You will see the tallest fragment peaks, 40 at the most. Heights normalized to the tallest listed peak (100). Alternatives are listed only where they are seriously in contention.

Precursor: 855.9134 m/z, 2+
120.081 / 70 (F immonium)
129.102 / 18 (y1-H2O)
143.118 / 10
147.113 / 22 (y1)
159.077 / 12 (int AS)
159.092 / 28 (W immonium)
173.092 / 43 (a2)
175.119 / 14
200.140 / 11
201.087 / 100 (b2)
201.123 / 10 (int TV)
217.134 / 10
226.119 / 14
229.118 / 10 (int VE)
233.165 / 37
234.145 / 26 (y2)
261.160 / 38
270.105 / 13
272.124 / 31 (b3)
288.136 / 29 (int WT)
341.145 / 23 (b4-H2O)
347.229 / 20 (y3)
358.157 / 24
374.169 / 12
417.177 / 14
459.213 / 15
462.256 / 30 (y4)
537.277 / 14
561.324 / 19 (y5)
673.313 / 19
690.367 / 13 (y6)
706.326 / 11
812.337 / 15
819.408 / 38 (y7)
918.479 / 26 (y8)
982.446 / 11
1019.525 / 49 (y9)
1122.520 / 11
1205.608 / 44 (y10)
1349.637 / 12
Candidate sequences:
  AEASFWTVEEVDLSK (confidence 99%)
Modified residues: none
Molecular formula: C77H115N17O27
Share of listed intensity explained: 68%
Bonds covered: 12 of 14
Order not fixed by the main ion series: A1-E2, S4-F5

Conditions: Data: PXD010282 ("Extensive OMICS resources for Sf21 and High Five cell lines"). The study's record names Spodoptera frugiperda and Trichoplusia ni. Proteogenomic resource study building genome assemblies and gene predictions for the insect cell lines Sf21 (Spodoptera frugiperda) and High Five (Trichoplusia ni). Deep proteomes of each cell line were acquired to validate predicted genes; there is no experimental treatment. Conditions of this sample: strain: Sf21; material: cells; extract: tryptic peptides, high pH reversed-phase prefractionated; method: MaxQuant Andromeda peak list, HCD FTMS. Protease for the digest: trypsin. The software merged each recognised isotope cluster into one peak at charge 1.